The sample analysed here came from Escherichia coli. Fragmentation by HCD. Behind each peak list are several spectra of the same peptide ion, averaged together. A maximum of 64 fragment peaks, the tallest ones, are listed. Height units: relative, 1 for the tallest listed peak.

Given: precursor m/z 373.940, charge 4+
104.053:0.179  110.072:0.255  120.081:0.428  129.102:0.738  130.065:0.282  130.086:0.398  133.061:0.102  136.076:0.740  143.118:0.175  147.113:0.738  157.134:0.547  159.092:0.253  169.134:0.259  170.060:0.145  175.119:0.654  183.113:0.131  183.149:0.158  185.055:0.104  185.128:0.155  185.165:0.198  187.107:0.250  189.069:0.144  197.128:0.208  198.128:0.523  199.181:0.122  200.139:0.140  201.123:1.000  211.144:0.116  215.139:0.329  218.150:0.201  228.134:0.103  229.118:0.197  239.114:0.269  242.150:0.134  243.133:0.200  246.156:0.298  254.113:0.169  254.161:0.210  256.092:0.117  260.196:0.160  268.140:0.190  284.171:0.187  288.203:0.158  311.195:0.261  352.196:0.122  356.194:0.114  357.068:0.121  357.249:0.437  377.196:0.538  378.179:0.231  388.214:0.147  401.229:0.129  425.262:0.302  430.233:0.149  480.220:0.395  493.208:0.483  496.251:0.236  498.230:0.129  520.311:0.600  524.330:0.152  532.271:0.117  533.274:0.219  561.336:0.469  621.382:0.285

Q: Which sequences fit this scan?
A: RPFKGDWLDC[Carbamidomethyl]AK (0.99)

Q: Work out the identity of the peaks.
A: 120.081 -> imm(F); 129.102 -> y1-H2O; 130.086 -> y1-NH3; 147.113 -> y1; 159.092 -> imm(W); 200.139 -> y2-H2O; 218.150 -> y2; 254.161 -> b2; 378.179 -> y3; 401.229 -> b3; 493.208 -> y4